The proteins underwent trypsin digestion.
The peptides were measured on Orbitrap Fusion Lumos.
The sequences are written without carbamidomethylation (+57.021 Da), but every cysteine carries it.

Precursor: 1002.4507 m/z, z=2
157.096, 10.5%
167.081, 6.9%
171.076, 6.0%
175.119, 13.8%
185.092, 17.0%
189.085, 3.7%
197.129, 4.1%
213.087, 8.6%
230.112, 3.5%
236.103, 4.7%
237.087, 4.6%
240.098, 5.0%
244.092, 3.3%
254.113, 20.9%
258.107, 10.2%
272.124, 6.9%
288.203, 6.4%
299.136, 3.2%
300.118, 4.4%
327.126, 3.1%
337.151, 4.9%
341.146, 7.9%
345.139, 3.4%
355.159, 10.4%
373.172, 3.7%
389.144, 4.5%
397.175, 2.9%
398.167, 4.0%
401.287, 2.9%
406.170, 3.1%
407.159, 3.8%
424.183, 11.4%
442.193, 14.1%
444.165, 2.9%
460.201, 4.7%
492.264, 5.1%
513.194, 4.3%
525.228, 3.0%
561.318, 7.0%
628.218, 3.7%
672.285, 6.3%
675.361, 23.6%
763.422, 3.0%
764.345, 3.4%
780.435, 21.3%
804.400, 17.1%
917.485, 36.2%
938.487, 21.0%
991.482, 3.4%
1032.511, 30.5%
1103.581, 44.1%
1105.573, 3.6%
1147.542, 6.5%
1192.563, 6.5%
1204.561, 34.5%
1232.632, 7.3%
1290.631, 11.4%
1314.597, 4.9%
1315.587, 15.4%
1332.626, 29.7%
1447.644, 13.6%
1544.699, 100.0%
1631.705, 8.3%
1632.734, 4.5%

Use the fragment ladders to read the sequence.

In neutral form, the 2+ precursor at m/z 1002.4507 has a mass of 2002.887 Da.

y series, read from the C-terminus, starting from water plus a proton (19.018):
y1 175.119: +156.101 = R
y2 288.203: +113.084 = L/I
y3 401.287: +113.084 = L/I
y4 561.318: +160.031 = C(+57.02)
y5 675.361: +114.043 = N
y6 804.400: +129.039 = E
y7 917.485: +113.085 = L/I
y8 1032.511: +115.026 = D
y9 1147.542: +115.031 = D
y10 1204.561: +57.019 = G
y11 1332.626: +128.065 = Q
y12 1447.644: +115.018 = D
y13 1544.699: +97.055 = P
Interval from the last y ion to the full peptide (MH+): 459.20 = an unread stretch

Reading from the N-terminal end, the b series starts at a proton (1.007):
b2 185.092: +184.085 = possibly P + S (order not shown)
b3 272.124: +87.032 = S
b4 373.172: +101.048 = T
b5 460.201: +87.029 = S
b7 672.285: +212.084 = possibly D + P (order not shown)

Putting the steps together: [gap 184.085]STSPDQGDDLENCLLR. This is not a full sequence. I and L are not distinguished.

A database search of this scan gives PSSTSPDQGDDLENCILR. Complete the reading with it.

- PS: calculated 184.085, observed 184.085
Calculated mass 2002.890 Da; observed 2002.887 Da.

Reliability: 0.99
Peaks accounted for: y(1) (175.12), y(2) (288.20), y(3) (401.29), y(4) (561.32), y(5) (675.36), y(6) (804.40), y(7) (917.49), y(8) (1032.51), y(9) (1147.54), y(10) (1204.56), y(11) (1332.63), y(12) (1447.64), y(13) (1544.70), b(2) (185.09), b(3) (272.12), b(4) (373.17), b(5) (460.20), b(7) (672.29), y(11)-H2O (1314.60), y(11)-NH3 (1315.59), y(13)-NH3^2 (764.35), b(2)-H2O (167.08), b(3)-H2O (254.11), b(4)-H2O (355.16), b(5)-H2O (442.19), a(2) (157.10), int(ST-H2O) (171.08), int(ST) (189.09), int(PD) (213.09), int(DQ) (244.09), int(SPD) (300.12), int(PDQ) (341.15), int(PDQG) (398.17), int(PDQGD) (513.19), int(PDQGDD) (628.22)